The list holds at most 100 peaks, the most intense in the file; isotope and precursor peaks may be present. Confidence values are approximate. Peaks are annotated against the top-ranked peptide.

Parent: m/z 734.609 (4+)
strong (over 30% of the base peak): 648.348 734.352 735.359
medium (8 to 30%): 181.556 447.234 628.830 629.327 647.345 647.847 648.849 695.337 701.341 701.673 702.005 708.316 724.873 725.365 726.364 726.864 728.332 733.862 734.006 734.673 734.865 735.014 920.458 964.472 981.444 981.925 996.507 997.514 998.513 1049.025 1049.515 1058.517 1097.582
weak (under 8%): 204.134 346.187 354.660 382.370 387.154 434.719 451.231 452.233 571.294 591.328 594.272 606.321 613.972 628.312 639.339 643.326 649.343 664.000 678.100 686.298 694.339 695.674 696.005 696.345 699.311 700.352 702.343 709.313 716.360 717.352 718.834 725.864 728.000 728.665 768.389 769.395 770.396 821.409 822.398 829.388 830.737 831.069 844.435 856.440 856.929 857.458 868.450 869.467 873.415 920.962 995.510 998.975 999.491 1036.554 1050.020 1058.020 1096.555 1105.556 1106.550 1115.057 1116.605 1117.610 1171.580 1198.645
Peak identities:
mz,ion
346.187,y4
354.660,y7^2
447.234,y5
571.294,b15^3
594.272,y6
613.972,b16^3
708.316,y7
709.313,y7 isotope
821.409,y8
856.440,b15^2
920.458,b16^2
920.962,b16^2 isotope
998.513,b18-18^2
998.975,b18-17^2
1049.025,b19-18^2
1058.020,b19^2
1058.517,b19^2 isotope
1105.556,b20-18^2
1171.580,b21^2
First choice: LTDFAAAHFRPNLEQQSSTINM[+15.9949]TGGGR [probable]
Chemical formula: C124H195N39O42S | Calculated monoisotopic mass: 2934.4043 Da | Share of listed intensity explained: 13% | Protein match: Interleukin-1 receptor-associated kinase 3 (Irak3, Q8K4B2) | Residues whose order the peaks leave open: L1-Q15, S17-T19, G24-R27

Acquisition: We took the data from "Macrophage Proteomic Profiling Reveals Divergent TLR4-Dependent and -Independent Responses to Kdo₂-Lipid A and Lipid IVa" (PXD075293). The biological material was derived from Mus musculus. Urea lysis, TCEP reduction, iodoacetamide alkylation, overnight trypsin digestion, C18 ZipTip desalting; nano-LC C18 50 cm column, 190 min gradient, Orbitrap Fusion Eclipse, positive mode, data-dependent HCD, label-free. The peptides result from digestion with trypsin. The fragments were produced by HCD.